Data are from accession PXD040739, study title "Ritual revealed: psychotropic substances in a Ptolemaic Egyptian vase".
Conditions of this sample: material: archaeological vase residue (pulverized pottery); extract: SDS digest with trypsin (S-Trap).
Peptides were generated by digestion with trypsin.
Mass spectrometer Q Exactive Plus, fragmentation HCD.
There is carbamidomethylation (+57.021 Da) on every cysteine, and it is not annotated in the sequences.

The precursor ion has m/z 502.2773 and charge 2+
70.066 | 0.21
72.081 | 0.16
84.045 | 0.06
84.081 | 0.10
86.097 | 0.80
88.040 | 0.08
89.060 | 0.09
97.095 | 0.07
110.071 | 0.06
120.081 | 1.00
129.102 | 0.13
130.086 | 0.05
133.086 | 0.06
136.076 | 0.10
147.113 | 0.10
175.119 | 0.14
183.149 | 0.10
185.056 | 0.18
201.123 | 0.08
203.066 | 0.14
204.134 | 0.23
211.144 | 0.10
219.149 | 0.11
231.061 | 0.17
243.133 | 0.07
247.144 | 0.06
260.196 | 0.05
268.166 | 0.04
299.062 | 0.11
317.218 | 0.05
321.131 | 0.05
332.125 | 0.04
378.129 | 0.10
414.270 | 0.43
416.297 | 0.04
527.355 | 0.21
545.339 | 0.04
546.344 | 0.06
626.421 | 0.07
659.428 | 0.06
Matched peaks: y1 (147.113) | y2 (204.134) | y3 (317.218) | y4 (414.270) | y5 (527.355) | y6 (626.421) | b2 (231.061) | b3 (378.129) | y1-H2O (129.102) | y1-NH3 (130.086) | a1 (88.040) | a2 (203.066) | int(LP-CO) (183.149) | int(LP) (211.144) | int(FV-CO) (219.149) | int(FV) (247.144) | int(PIG) (268.166) | P immonium (70.066) | V immonium (72.081) | K-NH3 immonium (84.081) | L/I immonium (86.097) | F immonium (120.081)
Leading candidate: DDFVLPIGK
Match confidence: 99%
Calculated monoisotopic mass: 1002.5386 Da
Precursor error: +1.4 ppm
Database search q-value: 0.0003
Neutral mass: 1002.540 Da
Residues the ladder does not order: none